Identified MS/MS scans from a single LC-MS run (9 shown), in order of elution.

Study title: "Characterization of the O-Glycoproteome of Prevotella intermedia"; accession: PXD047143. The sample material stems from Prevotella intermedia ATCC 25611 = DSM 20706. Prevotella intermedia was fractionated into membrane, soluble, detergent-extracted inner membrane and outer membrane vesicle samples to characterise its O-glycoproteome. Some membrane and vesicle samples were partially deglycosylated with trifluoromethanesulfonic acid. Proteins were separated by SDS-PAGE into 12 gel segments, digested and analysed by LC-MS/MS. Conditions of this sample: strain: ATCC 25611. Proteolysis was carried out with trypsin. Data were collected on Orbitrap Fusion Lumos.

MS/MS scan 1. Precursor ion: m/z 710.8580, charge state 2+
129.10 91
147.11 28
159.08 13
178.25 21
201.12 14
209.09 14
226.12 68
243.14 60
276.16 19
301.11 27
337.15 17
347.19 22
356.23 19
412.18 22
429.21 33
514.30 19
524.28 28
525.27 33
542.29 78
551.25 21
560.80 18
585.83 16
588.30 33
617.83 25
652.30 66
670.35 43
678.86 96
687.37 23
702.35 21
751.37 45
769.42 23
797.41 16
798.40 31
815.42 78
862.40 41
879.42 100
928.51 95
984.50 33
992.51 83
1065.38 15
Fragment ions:
y1: 147.11
y2: 276.16
y3: 347.19
y5: 551.25
y6: 652.30
y7: 751.37
y8: 879.42
y9: 992.51
y10++: 560.80
y11++: 617.83
b3: 301.11
b4: 429.21
b5: 542.29
b6: 670.35
b7: 769.42
y1-H2O: 129.10
y6-CH4SO: 588.30
y7-CH4SO: 687.37
y8-CH4SO: 815.42
y8-NH3: 862.40
y9-CH4SO: 928.51
y11-CH4SO++: 585.83
b4-NH3: 412.18
b5-H2O: 524.28
b5-NH3: 525.27
a2: 159.08
a5: 514.30
prec-CH4SO++: 678.86
prec-NH3++: 702.35
internal VT: 201.12
internal NK: 243.14
internal NKI: 356.23
Assignment: GENKIQVTGM(+15.99)AEK, firm
Modified residues: oxidation on M10; Bond coverage: 10 of 12; Order not shown by the fragments: G1-E2, G9-M10

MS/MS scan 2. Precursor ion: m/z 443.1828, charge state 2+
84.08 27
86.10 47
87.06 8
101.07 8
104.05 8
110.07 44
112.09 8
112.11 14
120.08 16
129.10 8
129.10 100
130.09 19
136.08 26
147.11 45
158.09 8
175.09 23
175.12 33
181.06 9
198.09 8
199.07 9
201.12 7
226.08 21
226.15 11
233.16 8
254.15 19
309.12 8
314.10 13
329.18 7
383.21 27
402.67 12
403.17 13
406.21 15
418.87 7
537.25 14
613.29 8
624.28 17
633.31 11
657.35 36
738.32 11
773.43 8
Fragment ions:
y1: 147.11
y4: 537.25
y5: 624.28
y6: 738.32
y1-H2O: 129.10
y1-NH3: 130.09
b2-CH4SO: 198.09
immonium K-NH3: 84.08
immonium N: 87.06
immonium M: 104.05
Assignment: M(+15.99)NSM(+15.99)GWK, firm
Modified residues: oxidation on M1 and oxidation on M4; Bond coverage: 4 of 6; Order not shown by the fragments: M4-W6

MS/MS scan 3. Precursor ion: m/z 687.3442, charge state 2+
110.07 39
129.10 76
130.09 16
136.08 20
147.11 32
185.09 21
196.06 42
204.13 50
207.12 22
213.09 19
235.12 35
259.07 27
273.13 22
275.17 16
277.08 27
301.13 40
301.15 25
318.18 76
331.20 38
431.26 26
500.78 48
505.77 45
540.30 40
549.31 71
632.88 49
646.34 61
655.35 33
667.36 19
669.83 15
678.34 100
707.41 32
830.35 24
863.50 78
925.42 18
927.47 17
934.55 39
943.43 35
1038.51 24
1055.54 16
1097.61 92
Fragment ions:
y1: 147.11
y2: 204.13
y3: 318.18
y4: 431.26
y6: 707.41
y8: 863.50
y9++: 500.78
y10: 1097.61
y10++: 549.31
b2: 277.08
b7: 830.35
b8: 943.43
y1-H2O: 129.10
y1-NH3: 130.09
y3-NH3: 301.15
b2-CH4SO: 213.09
b2-H2O: 259.07
b8-H2O: 925.42
b9-H2O: 1038.51
prec-CH4SO++: 655.35
prec-H2O++: 678.34
internal PH-CO: 207.12
internal PH: 235.12
internal PHGVYI: 667.36
immonium H: 110.07
immonium Y: 136.08
Assignment: EM(+15.99)PHGVYIINGK, firm
Modified residues: oxidation on M2; Bond coverage: 9 of 11; Order not shown by the fragments: E1-M2, G5-V6

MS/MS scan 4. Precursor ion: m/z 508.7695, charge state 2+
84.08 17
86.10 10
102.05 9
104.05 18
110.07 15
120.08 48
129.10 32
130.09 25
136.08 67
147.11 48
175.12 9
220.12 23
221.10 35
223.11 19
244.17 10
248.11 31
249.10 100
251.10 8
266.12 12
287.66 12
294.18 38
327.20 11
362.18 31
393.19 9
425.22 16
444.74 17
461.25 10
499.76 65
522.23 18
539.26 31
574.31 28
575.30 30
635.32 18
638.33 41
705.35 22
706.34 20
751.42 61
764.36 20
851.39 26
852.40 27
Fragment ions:
y1: 147.11
y2: 294.18
y3: 425.22
y4: 539.26
y5: 638.33
y6: 751.42
y7++: 444.74
b2: 266.12
b6++: 362.18
y1-H2O: 129.10
y1-NH3: 130.09
y4-NH3: 522.23
b2-H2O: 248.11
b2-NH3: 249.10
b4-NH3: 461.25
b5-H2O: 574.31
b5-NH3: 575.30
b5-H2O++: 287.66
b6-H2O: 705.35
prec-H2O++: 499.76
internal IVN: 327.20
immonium K-NH3: 84.08
immonium L/I: 86.10
immonium M: 104.05
immonium H: 110.07
immonium F: 120.08
Assignment: QHIVNMFK, firm
Modified residues: none; Bond coverage: 7 of 7; Order not shown by the fragments: none

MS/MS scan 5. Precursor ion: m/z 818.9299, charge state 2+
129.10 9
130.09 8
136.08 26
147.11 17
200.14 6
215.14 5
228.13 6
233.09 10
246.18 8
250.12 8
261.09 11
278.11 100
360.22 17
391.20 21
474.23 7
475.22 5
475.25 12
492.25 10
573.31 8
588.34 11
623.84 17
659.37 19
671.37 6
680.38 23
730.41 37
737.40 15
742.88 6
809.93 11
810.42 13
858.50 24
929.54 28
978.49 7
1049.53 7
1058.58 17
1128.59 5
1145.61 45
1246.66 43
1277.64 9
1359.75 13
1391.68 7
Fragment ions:
y1: 147.11
y2: 246.18
y3: 360.22
y4: 475.25
y5: 588.34
y6: 659.37
y7: 730.41
y8: 858.50
y9: 929.54
y10: 1058.58
y11: 1145.61
y11++: 573.31
y12: 1246.66
y12++: 623.84
y13: 1359.75
y13++: 680.38
y14++: 737.40
b2: 278.11
b3: 391.20
b4: 492.25
b9: 978.49
b10: 1049.53
b12: 1277.64
b13: 1391.68
y1-H2O: 129.10
y1-NH3: 130.09
y11-NH3: 1128.59
y13-H2O++: 671.37
b2-NH3: 261.09
b4-H2O: 474.23
b4-NH3: 475.22
a2: 250.12
prec-H2O++: 809.93
prec-NH3++: 810.42
internal AK: 200.14
internal LT: 215.14
internal NL: 228.13
immonium Y: 136.08
Assignment: YNLTSEAKAALDNVK, firm
Modified residues: none; Bond coverage: 14 of 14; Order not shown by the fragments: none

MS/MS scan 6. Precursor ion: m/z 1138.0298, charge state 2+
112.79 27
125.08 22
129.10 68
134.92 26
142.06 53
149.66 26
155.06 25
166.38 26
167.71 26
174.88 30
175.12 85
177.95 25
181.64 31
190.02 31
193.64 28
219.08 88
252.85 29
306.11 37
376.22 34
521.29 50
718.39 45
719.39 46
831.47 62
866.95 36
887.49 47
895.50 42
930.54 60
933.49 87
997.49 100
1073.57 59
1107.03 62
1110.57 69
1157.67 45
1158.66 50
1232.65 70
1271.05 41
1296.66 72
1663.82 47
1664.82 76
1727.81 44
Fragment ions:
y1: 175.12
y4: 521.29
y8: 997.49
y9: 1110.57
y10: 1296.66
y14: 1727.81
b2: 219.08
b3: 306.11
y8-CH4SO: 933.49
y10-CH4SO: 1232.65
y14-CH4SO: 1663.82
y14-CH4SO isotope: 1664.82
Assignment: M(+15.99)ASELSNTEWLSQFNAM(+15.99)KR, good
Modified residues: oxidation on M1 and oxidation on M17; Bond coverage: 8 of 18; Order not shown by the fragments: M1-A2, E4-L5, S6-E9, S12-N15, A16-K18

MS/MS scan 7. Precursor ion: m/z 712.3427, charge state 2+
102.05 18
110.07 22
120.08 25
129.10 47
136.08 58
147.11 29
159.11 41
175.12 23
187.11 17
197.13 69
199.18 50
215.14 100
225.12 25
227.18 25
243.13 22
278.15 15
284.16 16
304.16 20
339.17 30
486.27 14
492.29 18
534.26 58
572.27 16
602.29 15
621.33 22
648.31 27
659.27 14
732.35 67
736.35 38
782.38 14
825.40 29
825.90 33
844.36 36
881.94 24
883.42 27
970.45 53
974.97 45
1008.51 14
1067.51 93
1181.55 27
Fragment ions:
y1: 147.11
y2: 278.15
y4: 492.29
y5: 621.33
y6: 736.35
y7: 883.42
y8: 970.45
y9: 1067.51
y9++: 534.26
y10: 1181.55
b2: 243.13
y1-H2O: 129.10
b2-H2O: 225.12
b3-H2O: 339.17
a1: 102.05
a2: 215.14
immonium F: 120.08
Assignment: EINPSFDETIMK, firm
Modified residues: none; Bond coverage: 9 of 11; Protein: tRNA(Ile)-lysidine synthase (tilS, A0A2D3LAA0); Order not shown by the fragments: E1-I2, T9-I10

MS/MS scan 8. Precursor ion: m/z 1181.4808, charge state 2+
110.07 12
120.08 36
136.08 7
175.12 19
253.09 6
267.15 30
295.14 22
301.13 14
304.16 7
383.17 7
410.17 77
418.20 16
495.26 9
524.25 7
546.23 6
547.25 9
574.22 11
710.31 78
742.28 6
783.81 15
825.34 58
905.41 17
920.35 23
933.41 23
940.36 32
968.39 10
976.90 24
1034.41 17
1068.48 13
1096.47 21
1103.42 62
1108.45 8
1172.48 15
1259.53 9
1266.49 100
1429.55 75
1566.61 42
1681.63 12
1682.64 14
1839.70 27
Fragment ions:
y1: 175.12
y2: 304.16
y3: 418.20
y4: 547.25
y5: 710.31
y6: 825.34
y7: 940.36
y8: 1103.42
y9: 1266.49
y10: 1429.55
y11: 1566.61
y11++: 783.81
y12: 1681.63
y14: 1839.70
y14++: 920.35
y15++: 976.90
y16++: 1034.41
b2: 295.14
b3: 410.17
b8: 933.41
b9: 1096.47
b10: 1259.53
y15-NH3++: 968.39
a2: 267.15
a8: 905.41
a9: 1068.48
prec-H2O++: 1172.48
internal DH: 253.09
internal HY: 301.13
immonium H: 110.07
immonium F: 120.08
immonium Y: 136.08
y12 isotope: 1682.64
Assignment: FFDIGTDHYYYDDYENER, firm
Modified residues: none; Bond coverage: 15 of 17; Order not shown by the fragments: G5-T6

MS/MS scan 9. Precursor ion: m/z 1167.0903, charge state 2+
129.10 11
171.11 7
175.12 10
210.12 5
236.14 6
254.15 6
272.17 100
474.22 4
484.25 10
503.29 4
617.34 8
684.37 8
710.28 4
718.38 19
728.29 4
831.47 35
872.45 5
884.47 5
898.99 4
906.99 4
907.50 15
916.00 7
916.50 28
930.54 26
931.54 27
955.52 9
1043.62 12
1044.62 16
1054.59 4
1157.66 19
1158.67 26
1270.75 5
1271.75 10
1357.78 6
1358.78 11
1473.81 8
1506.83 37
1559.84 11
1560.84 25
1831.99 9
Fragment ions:
y1: 175.12
y2: 272.17
y4: 484.25
y6: 684.37
y9: 955.52
y10: 1054.59
y14: 1506.83
b7: 728.29
b7-H2O: 710.28
Assignment: VSSYGSM(+15.99)VPLNQVATVTVPDPR, good
Modified residues: oxidation on M7; Bond coverage: 8 of 21; Protein: Ribosome-recycling factor (frr, A0A0H5B560); Order not shown by the fragments: V1-M7, P9-Q12, A14-V16, T17-V18, P19-D20